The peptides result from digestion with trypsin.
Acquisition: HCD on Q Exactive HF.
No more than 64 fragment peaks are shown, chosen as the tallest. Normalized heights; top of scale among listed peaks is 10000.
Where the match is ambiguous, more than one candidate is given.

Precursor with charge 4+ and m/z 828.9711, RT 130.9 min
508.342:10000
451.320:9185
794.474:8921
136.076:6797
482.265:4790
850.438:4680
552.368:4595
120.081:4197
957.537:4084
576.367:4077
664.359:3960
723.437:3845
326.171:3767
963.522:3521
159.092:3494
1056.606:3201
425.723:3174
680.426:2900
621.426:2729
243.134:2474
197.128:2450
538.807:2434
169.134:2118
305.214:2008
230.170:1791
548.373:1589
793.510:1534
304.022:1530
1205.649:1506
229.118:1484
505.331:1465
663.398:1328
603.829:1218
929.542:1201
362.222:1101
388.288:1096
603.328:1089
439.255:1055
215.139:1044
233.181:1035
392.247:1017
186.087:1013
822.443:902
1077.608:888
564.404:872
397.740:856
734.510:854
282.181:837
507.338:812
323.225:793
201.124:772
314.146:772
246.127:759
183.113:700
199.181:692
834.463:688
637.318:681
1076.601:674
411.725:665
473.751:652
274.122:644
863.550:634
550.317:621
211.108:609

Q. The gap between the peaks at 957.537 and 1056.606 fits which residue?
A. Delta = 99.069; match: valine (V) (residue mass 99.068).

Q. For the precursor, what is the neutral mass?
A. It is 3311.855 Da, since (m/z − 1.00728) × 4 gives that value.

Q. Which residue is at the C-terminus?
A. Lysine (K).

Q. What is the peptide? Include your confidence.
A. (+304.21)-SLAFAYVPVELSEVGQQVEVELLGK(+304.21), 99%

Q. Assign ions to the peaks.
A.
120.081  imm. F
136.076  imm. Y
169.134  internal VP-CO
183.113  internal LS-H2O
186.087  internal GQ
197.128  internal VP
201.124  internal LS
211.108  internal VE-H2O
215.139  internal EL-CO
229.118  internal VE
243.134  internal EL
305.214  tag ion
314.146  internal GQQ
326.171  internal PVE
392.247  b1
439.255  internal PVEL
451.320  y1
505.331  b2
508.342  y2
548.373  a3
576.367  b3
621.426  y3
723.437  b4
734.510  y4
794.474  b5
863.550  y5
929.542  a6
957.537  b6
1056.606  b7
Probably mixed in: (+304.21)-SGTNWLIEIVC(+57.02)LIQTK(+304.21)/3 at m/z 828.48, with b3 550.317, y2 552.368, b4 664.359, y3 680.426, y4 793.510, b5 850.438, b6 963.522, b7 1076.601, b8 1205.649